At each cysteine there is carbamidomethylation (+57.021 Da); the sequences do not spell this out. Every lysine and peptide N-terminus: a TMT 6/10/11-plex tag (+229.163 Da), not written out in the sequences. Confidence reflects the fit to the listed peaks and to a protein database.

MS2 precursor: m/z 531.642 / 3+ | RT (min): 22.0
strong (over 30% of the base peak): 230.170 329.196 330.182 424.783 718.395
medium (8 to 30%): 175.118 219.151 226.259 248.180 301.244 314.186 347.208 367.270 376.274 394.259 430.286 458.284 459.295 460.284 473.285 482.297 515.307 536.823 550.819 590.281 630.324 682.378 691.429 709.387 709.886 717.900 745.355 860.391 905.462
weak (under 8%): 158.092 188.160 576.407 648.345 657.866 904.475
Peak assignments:
- 230.170: whole tag
- 301.244: a(1)
- 367.270: y(2)++
- 376.274: y(1)
- 424.783: y(3)++
- 430.286: a(2)
- 458.284: b(2)
- 473.285: y(4)-H2O++
- 482.297: y(4)++
- 515.307: b(3)
- 630.324: b(4)
- 745.355: b(5)
- 860.391: b(6)
Best match: VEGDN[Deamidated]DKK (firm)
Mods: deamidation on N5; Molecular formula: C60[13C]12H120N13[15N]3O23; Monoisotopic mass: 1591.9026 Da; Bonds covered: 6 of 7; Taxon: Homo sapiens; Order not fixed by the main ion series: V1-E2

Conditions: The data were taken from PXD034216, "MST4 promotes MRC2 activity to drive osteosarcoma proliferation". The sample derives from Homo sapiens. Sample conditions: strain: SaOS-2; material: osteosarcoma cells; tmt mix: MST4 overexpression and empty vector control, three replicates each. Digestion of the proteins employed trypsin. How were the spectra acquired? On Orbitrap Fusion, using HCD.